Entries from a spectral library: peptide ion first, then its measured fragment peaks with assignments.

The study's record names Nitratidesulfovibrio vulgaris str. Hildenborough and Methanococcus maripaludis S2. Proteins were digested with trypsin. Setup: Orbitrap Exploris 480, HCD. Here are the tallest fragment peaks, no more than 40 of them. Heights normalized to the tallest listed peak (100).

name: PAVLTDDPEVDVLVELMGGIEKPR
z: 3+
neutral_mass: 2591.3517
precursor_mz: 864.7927
mz: [120.081, 129.103, 136.077, 141.104, 169.098, 211.147, 268.166, 324.232, 351.206, 381.255, 410.242, 464.290, 482.304, 494.336, 541.336, 577.378, 593.407, 634.398, 706.495, 725.417, 733.469, 751.479, 756.442, 838.501, 846.567, 887.477, 888.493, 941.014, 951.593, 998.540, 1000.565, 1106.581, 1129.610, 1152.543, 1163.111, 1212.661, 1228.667, 1229.687, 1251.634, 1341.771]
rel: [60, 59, 27, 28, 100, 26, 78, 32, 29, 26, 32, 61, 25, 36, 24, 38, 54, 66, 39, 24, 54, 41, 66, 38, 36, 63, 27, 73, 27, 26, 48, 65, 54, 39, 54, 33, 43, 49, 23, 27]
ann: [null, null, null, "a2", "b2", null, "b3", null, null, "b4", null, "b5-H2O", "b5", null, null, null, null, null, null, null, null, null, "y7", null, null, "y8", null, "y17++", null, "y18++", "y9", "y20++", "y10", "b11", "y21++", "y22++", "y11", null, "b12", "y12"]
Posterior probability: 0.99

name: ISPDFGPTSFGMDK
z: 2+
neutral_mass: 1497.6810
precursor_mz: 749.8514
mz: [110.072, 120.081, 129.103, 136.076, 147.114, 173.129, 175.120, 185.093, 201.124, 213.088, 262.141, 300.119, 360.156, 370.690, 417.179, 441.707, 447.189, 450.204, 475.759, 501.275, 597.273, 603.318, 640.786, 649.793, 650.294, 684.303, 693.306, 740.370, 785.356, 805.355, 882.407, 910.908, 911.401, 939.429, 950.511, 1086.498, 1201.525, 1298.578, 1299.581, 1300.601]
rel: [12, 16, 30, 15, 11, 26, 9, 27, 23, 89, 13, 16, 27, 8, 15, 7, 8, 19, 8, 8, 18, 7, 11, 98, 100, 25, 17, 10, 7, 8, 65, 11, 15, 93, 21, 65, 39, 25, 27, 8]
ann: [null, "F immonium", "y1-H2O", null, "y1", "a2", null, "int SP", "b2", "int PD", "y2", "int SPD", "int PDF", null, "int PDFG", "y8++", "int SPDF", "y4", null, null, "y5", null, "y12-H2O++", "y12++", "y12++ iso1", "y6", "y13++", null, "y7", null, "y8", null, null, "y9", null, "y10", "y11", "y12", "y12 iso1", null]
Posterior probability: 0.99